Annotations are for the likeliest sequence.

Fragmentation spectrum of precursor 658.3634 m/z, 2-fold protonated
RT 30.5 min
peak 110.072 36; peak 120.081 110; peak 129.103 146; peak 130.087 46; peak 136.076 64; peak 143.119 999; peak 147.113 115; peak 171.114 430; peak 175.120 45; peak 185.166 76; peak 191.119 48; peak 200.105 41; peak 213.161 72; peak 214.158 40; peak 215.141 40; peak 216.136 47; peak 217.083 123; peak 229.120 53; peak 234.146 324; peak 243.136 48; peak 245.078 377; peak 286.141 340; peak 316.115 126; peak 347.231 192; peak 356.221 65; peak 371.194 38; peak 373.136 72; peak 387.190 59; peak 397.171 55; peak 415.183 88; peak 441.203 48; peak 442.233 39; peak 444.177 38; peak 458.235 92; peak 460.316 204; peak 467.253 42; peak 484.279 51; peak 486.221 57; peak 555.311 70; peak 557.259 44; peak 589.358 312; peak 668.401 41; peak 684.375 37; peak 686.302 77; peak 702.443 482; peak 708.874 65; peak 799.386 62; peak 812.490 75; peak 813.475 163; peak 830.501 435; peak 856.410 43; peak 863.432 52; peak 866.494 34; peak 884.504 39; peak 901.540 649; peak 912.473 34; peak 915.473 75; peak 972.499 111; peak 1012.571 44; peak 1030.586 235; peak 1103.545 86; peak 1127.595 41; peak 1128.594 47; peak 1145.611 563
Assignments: 147.113 = y1 | 234.146 = y2 | 347.231 = y3 | 460.316 = y4 | 589.358 = y5 | 702.443 = y6 | 830.501 = y7 | 901.540 = y8 | 1030.586 = y9 | 1145.611 = y10 | 171.114 = b2 | 286.141 = b3 | 415.183 = b4 | 486.221 = b5 | 856.410 = b8 | 129.103 = y1-H2O | 130.087 = y1-NH3 | 216.136 = y2-H2O | 812.490 = y7-H2O | 813.475 = y7-NH3 | 1012.571 = y9-H2O | 1127.595 = y10-H2O | 1128.594 = y10-NH3 | 397.171 = b4-H2O | 143.119 = a2 | 387.190 = a4 | 200.105 = int. AQ | 215.141 = int. LE-CO | 217.083 = int. DE-CO | 229.120 = int. LD | 243.136 = int. LE | 245.078 = int. DE | 316.115 = int. DEA | 356.221 = int. LEL | 371.194 = int. QLE | 442.233 = int. EAQL | 444.177 = int. DEAQ | 484.279 = int. QLEL
Putative peptide: GLDEAQLELLSK (near certain, 99%)
Formula: C57H98N14O21
Monoisotopic mass: 1314.7031 Da
Precursor mass error: +6.9 ppm
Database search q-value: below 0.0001
From protein: Glucose-6-phosphate isomerase (pgi, A0A4P6HNT4)
Residues: 446-457
Observed mass: 1314.712 Da
Order taken from the database: G1-L2

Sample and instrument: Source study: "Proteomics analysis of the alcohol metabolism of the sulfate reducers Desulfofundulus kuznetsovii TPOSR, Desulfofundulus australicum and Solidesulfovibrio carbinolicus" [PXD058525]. Experimental condition: material: cells; genotype: wild type; treatment: electron donor: methanol; dose: 20 mM; medium: sulfate basal medium with cobalt and vitamin B12; time: mid-exponential phase. Enzyme: trypsin. These are HCD spectra acquired on Orbitrap Exploris 480.